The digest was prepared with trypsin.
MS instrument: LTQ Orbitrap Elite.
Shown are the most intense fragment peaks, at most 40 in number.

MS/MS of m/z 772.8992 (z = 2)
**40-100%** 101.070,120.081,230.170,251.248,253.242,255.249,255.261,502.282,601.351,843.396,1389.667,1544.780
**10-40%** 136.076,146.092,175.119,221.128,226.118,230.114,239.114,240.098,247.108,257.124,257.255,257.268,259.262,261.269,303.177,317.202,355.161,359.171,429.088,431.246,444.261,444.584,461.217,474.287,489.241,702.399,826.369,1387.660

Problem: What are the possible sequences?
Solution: [+229.1629]-SNAVTPGAEGEQR
Probability: 99%

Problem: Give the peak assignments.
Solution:
imm. Q	101.070
y1	175.119
internal-PGA	226.118
cleaved tag	230.170
y2	303.177
b1	317.202
internal-PGAE	355.161
b2	431.246
a3	474.287
y4	489.241
b3	502.282
b4	601.351
b5	702.399
y8-NH3	826.369
y8	843.396
prec	1544.780

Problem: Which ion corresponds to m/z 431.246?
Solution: At m/z 431.246: b2, corresponding to the first 2 residues (SN), charge 1+.